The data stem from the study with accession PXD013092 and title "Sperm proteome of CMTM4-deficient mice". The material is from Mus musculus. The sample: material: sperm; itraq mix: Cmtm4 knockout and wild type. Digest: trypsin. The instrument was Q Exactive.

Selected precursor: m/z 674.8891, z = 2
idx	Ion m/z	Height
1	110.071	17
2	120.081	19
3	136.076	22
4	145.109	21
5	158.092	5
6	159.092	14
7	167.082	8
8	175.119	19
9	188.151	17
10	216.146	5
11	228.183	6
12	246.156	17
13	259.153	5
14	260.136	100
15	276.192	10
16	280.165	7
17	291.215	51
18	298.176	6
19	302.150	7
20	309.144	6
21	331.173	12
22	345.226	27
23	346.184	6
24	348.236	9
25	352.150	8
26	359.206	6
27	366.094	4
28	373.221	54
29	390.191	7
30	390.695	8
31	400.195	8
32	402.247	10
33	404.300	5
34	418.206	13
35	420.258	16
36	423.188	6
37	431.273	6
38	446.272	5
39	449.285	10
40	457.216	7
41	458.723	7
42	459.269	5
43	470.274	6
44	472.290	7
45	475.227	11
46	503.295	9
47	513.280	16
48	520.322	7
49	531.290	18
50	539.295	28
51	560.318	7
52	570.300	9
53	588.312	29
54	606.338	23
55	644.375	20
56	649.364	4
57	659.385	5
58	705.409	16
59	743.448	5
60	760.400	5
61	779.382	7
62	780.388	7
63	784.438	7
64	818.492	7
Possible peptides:
- [iTRAQ4plex]-ADSLLVWEK[iTRAQ4plex] (0.99)
Precursor error: -0.4 ppm
Share of listed intensity explained: 33%
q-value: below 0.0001
Protein: Tektin-like protein 1 (Tektl1, Q9D4K7)
Protein positions: 195-203
Precursor neutral mass: 1347.764 Da
Residues whose order the peaks leave open: none
Fragment annotation:
145.109	cleaved tag
159.092	W immonium
188.151	a1
216.146	b1
291.215	y1
331.173	b2
400.195	b3-H2O
402.247	y2-H2O
418.206	b3
420.258	y2
503.295	a4
513.280	b4-H2O
531.290	b4
606.338	y3
644.375	b5
705.409	y4
743.448	b6
818.492	y5